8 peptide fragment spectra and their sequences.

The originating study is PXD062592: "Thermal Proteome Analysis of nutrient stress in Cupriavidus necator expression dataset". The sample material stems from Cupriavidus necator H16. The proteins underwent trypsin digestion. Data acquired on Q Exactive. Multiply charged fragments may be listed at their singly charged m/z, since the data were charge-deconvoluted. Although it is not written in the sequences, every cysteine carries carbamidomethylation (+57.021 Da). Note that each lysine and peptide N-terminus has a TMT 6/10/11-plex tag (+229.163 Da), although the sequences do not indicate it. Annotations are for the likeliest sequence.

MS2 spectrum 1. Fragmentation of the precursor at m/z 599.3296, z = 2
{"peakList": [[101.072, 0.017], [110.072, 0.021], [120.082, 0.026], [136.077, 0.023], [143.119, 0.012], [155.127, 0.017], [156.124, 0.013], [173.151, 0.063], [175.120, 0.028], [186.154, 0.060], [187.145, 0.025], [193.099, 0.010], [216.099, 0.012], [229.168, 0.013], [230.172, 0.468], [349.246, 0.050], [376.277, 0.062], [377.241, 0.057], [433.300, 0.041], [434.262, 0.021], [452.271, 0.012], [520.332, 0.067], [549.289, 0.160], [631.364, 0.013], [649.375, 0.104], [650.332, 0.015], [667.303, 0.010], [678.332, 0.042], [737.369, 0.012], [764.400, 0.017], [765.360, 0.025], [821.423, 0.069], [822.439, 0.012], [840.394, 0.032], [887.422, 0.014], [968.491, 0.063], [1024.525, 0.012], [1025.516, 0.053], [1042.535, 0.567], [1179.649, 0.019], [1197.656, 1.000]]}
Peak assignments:
* 120.082 = immonium F
* 230.172 = whole tag
* 349.246 = a1
* 376.277 = y1
* 377.241 = b1
* 433.300 = y2
* 434.262 = b2
* 520.332 = y3
* 549.289 = b3
* 631.364 = y4-H2O
* 649.375 = y4
* 678.332 = b4
* 737.369 = a5
* 764.400 = y5
* 765.360 = b5
* 821.423 = y6
* 1197.656 = precursor
Best candidate: FGDESGK (0.99)

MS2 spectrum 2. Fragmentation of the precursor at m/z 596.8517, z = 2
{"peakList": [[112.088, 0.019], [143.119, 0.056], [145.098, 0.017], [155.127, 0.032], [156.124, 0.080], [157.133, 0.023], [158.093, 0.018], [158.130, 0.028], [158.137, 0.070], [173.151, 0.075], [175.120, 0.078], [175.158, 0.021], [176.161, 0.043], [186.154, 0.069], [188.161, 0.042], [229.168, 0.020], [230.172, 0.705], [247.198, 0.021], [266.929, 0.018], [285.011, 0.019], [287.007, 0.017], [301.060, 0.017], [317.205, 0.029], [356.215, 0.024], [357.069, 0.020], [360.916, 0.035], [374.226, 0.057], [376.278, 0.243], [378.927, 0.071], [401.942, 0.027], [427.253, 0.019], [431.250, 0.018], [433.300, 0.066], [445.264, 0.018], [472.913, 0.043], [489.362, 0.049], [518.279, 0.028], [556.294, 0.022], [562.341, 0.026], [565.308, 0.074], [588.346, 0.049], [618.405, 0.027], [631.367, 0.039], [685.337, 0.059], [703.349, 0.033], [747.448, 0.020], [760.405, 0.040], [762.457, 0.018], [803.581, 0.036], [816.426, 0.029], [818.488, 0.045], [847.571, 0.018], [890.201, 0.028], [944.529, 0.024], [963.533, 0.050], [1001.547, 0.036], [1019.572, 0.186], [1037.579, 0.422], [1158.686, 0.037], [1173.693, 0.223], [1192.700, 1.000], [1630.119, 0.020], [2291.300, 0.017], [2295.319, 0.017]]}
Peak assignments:
* 230.172 = whole tag
* 317.205 = b1
* 376.278 = y1
* 431.250 = b2
* 433.300 = y2
* 518.279 = b3
* 562.341 = y3
* 588.346 = precursor-NH3++
* 631.367 = b4
* 760.405 = b5
* 762.457 = y5
* 1192.700 = precursor
Best candidate: SNSLEGK (0.90)

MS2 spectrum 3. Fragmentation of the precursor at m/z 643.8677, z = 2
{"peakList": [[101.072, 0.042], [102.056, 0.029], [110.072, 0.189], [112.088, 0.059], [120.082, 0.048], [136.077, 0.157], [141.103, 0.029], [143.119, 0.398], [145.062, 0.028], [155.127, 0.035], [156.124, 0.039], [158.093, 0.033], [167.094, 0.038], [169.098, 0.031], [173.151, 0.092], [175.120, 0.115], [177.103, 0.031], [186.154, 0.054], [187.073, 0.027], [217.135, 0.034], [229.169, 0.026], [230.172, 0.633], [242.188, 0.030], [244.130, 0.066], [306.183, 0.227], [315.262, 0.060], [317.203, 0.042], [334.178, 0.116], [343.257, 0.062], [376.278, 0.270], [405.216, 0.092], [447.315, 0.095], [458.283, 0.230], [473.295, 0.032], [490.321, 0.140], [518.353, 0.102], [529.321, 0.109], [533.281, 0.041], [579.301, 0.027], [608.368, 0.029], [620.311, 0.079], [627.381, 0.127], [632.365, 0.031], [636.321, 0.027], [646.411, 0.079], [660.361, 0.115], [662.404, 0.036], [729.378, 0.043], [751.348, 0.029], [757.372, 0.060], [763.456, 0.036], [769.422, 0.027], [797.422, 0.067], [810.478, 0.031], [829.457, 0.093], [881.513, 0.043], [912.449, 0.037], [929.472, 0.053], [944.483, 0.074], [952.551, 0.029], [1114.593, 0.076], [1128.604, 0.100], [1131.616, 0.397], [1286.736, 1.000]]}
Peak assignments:
* 110.072 = immonium H
* 230.172 = whole tag
* 315.262 = a1
* 343.257 = b1
* 376.278 = y1
* 458.283 = b2
* 473.295 = y2-NH3
* 490.321 = y2
* 529.321 = b3
* 627.381 = y3
* 632.365 = a4
* 660.361 = b4
* 769.422 = a5
* 797.422 = b5
* 829.457 = y5
* 944.483 = y6
* 1286.736 = precursor
Best candidate: LDAMHNK (0.99)

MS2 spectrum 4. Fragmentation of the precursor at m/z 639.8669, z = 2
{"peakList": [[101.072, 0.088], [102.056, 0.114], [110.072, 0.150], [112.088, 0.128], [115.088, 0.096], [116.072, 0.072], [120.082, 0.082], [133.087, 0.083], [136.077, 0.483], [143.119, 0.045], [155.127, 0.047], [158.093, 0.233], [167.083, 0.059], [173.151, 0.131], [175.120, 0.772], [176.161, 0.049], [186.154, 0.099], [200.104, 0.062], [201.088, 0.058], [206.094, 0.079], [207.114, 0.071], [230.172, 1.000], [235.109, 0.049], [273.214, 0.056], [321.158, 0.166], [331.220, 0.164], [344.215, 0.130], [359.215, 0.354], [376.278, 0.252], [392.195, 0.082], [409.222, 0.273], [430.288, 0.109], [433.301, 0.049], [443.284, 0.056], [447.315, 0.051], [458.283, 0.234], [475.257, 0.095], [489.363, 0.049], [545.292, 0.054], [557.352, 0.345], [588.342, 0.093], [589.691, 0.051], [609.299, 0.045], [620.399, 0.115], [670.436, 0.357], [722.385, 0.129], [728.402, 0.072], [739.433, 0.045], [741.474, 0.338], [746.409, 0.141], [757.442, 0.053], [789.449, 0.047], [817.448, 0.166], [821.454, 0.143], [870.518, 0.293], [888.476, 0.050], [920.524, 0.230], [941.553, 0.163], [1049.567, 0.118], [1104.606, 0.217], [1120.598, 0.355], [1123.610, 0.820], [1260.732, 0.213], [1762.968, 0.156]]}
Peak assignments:
* 102.056 = immonium E
* 112.088 = immonium R-NH3
* 136.077 = immonium Y
* 158.093 = y1-NH3
* 175.120 = y1
* 201.088 = internal AE
* 207.114 = internal AY-CO
* 230.172 = whole tag
* 235.109 = internal AY
* 321.158 = y2-NH3
* 331.220 = a1
* 359.215 = b1
* 392.195 = y3-NH3
* 409.222 = y3
* 430.288 = a2
* 458.283 = b2
* 557.352 = b3
* 609.299 = y5
* 670.436 = b4
* 722.385 = y6
* 741.474 = b5
* 821.454 = y7
* 870.518 = b6
* 920.524 = y8
* 941.553 = b7
Best candidate: EVVLAEAYR (0.99)

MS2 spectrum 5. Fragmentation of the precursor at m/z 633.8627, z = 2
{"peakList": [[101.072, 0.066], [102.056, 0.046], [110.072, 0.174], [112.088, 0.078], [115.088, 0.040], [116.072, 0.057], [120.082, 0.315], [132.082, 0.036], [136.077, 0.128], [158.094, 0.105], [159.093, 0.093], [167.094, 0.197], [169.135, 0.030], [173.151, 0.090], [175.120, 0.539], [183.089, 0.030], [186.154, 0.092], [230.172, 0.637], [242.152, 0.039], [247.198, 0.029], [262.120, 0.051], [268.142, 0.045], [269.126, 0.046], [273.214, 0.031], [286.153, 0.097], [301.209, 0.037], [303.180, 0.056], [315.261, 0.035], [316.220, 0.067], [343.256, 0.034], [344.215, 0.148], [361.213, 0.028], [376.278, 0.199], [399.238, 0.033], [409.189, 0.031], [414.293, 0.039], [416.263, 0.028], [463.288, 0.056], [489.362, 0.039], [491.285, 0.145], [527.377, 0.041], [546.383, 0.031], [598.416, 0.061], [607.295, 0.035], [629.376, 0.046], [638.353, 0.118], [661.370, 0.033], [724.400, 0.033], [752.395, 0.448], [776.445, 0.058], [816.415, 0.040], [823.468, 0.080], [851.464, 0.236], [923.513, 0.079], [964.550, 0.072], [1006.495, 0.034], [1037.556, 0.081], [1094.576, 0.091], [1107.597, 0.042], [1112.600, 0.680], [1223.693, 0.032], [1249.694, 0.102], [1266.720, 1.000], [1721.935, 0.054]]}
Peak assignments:
* 101.072 = immonium Q
* 112.088 = immonium R-NH3
* 120.082 = immonium F
* 158.094 = y1-NH3
* 175.120 = y1
* 230.172 = whole tag
* 286.153 = y2-NH3
* 303.180 = y2
* 316.220 = a1
* 344.215 = b1
* 399.238 = y3-NH3
* 409.189 = internal FFN
* 416.263 = y3
* 463.288 = a2
* 491.285 = b2
* 629.376 = y5
* 638.353 = b3
* 724.400 = a4
* 752.395 = b4
* 776.445 = y6
* 823.468 = a5
* 851.464 = b5
* 923.513 = y7
* 964.550 = b6
* 1266.720 = precursor
Best candidate: NFFNVIQR (0.99)

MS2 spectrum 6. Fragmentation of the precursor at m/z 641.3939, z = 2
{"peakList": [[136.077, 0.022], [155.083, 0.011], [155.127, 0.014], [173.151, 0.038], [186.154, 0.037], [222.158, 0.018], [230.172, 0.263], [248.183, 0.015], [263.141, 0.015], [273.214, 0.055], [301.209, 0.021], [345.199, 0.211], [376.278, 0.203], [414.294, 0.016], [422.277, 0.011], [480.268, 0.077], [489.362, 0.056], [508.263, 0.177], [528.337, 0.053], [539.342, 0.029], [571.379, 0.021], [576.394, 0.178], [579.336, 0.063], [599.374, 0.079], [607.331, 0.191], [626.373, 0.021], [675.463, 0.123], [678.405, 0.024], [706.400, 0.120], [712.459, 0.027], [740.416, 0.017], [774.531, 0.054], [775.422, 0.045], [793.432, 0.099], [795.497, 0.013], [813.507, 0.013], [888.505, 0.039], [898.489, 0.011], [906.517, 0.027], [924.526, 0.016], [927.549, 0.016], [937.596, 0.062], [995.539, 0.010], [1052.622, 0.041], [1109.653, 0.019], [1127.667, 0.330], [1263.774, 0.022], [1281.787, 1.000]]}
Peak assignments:
* 136.077 = immonium Y
* 230.172 = whole tag
* 263.141 = internal YV
* 345.199 = b1
* 376.278 = y1
* 480.268 = a2
* 489.362 = y2
* 508.263 = b2
* 576.394 = y3
* 579.336 = a3
* 607.331 = b3
* 675.463 = y4
* 678.405 = a4
* 706.400 = b4
* 774.531 = y5
* 775.422 = b5-H2O
* 793.432 = b5
* 888.505 = b6-H2O
* 906.517 = b6
* 937.596 = y6
* 1281.787 = precursor
Best candidate: DYVVSIK (0.99)

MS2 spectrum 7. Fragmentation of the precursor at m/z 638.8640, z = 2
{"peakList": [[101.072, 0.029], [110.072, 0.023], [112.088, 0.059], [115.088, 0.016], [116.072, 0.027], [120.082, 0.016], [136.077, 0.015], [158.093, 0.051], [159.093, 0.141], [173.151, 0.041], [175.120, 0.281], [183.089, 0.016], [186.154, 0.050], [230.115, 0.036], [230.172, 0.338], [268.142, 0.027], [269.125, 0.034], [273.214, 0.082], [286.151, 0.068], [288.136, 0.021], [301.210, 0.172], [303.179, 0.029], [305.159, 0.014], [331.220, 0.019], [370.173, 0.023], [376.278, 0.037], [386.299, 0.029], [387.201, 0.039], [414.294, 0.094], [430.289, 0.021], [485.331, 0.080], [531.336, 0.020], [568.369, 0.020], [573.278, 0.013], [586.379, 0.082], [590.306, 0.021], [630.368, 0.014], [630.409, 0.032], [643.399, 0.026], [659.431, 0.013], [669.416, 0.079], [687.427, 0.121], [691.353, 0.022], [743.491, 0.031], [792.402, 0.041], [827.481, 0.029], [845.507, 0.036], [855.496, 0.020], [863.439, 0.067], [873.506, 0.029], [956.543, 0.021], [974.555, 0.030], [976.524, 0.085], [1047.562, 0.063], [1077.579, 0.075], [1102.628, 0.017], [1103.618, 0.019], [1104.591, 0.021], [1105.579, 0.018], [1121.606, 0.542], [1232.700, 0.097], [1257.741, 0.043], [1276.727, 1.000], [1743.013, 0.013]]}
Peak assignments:
* 101.072 = immonium Q
* 112.088 = immonium R-NH3
* 158.093 = y1-NH3
* 159.093 = immonium W
* 175.120 = y1
* 230.172 = whole tag
* 273.214 = a1
* 286.151 = y2-NH3
* 301.210 = b1
* 303.179 = y2
* 386.299 = a2
* 387.201 = y3-NH3
* 414.294 = b2
* 485.331 = b3
* 568.369 = b4-H2O
* 573.278 = y4-NH3
* 586.379 = b4
* 590.306 = y4
* 659.431 = a5
* 669.416 = b5-H2O
* 687.427 = b5
* 691.353 = y5
* 792.402 = y6
* 845.507 = a6
* 855.496 = b6-H2O
* 863.439 = y7
* 873.506 = b6
* 956.543 = b7-H2O
* 974.555 = b7
* 976.524 = y8
* 1276.727 = precursor
Best candidate: ALATTWTQR (0.99)

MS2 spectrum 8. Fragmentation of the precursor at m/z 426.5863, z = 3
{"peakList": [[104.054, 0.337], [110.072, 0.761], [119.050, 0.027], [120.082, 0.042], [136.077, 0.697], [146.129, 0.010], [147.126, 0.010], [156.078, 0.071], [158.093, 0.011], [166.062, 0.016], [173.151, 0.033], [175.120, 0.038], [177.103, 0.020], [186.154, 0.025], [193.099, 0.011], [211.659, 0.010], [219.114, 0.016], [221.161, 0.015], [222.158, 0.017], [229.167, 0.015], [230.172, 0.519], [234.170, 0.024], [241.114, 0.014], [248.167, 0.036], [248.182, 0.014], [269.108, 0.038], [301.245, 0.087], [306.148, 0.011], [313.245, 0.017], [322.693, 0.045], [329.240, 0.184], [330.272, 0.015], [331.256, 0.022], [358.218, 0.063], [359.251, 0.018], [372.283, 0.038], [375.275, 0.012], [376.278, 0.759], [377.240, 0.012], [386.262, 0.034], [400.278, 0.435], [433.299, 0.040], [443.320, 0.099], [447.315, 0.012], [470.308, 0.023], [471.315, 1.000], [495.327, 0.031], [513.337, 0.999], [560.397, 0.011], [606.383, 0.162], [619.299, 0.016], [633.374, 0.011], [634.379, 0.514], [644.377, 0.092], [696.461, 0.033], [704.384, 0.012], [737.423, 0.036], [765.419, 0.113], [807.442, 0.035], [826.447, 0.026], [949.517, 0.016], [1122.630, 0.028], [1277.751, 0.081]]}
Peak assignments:
* 104.054 = immonium M
* 110.072 = immonium H
* 136.077 = immonium Y
* 230.172 = whole tag
* 241.114 = internal MH-CO
* 269.108 = internal MH
* 301.245 = a1
* 306.148 = internal AAY
* 322.693 = y3++
* 329.240 = b1
* 359.251 = y1-NH3
* 372.283 = a2
* 376.278 = y1
* 400.278 = b2
* 443.320 = a3
* 471.315 = b3
* 495.327 = y2-H2O
* 513.337 = y2
* 606.383 = a4
* 634.379 = b4
* 644.377 = y3
* 737.423 = a5
* 765.419 = b5
* 807.442 = y4
* 949.517 = y6
* 1277.751 = precursor
Best candidate: VAAYMHK (0.99)